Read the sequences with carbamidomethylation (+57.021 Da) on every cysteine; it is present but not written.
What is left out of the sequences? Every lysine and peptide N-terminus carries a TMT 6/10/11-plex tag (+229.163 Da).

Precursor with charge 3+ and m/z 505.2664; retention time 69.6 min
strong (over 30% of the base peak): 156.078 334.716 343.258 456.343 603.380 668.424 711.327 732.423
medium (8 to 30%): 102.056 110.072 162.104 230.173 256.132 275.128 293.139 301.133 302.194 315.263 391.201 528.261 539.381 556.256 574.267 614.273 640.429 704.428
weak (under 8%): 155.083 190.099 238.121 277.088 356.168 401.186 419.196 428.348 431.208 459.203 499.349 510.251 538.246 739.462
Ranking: {"LLM(ox)EAPGTYHH": 0.99}
Formula: C65[13C]4H105N16[15N]O19S
Monoisotopic mass: 1512.7598 Da
Precursor error: +11.6 ppm
Share of listed intensity explained: 78%
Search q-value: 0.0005
Taxon: Desulfitobacterium hafniense
Observed mass: 1512.777 Da
Cleavage: one end was not made by the enzyme
Order not fixed by the main ion series: G7-Y9
Interpreted peaks: imm. E (102.056), imm. H (110.072), internal PG (155.083), y1 (156.078), whole tag (230.173), internal PGT-18 (238.121), internal PGT (256.132), y2-18 (275.128), internal M(ox)E (277.088), y2 (293.139), internal YH (301.133), a1 (315.263), b1 (343.258), y6^2 (356.168), internal PGTY (419.196), a2 (428.348), b2 (456.343), internal GTYH (459.203), b3-64 (539.381), internal PGTYH (556.256), b3 (603.380), y5 (614.273), b4-64 (668.424), a4 (704.428), y6 (711.327), b4 (732.423), b5-64 (739.462)

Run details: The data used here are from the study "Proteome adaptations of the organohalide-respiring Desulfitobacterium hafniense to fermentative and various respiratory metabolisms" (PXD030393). Sample organism: Desulfitobacterium hafniense DCB-2. Sample details: strain: DCB-2; material: cells; extract: OFF-Gel peptide fraction; fraction: 08. Protein digestion was performed with trypsin. The peptide ions were fragmented by HCD; the mass spectrometer was Orbitrap Fusion Lumos.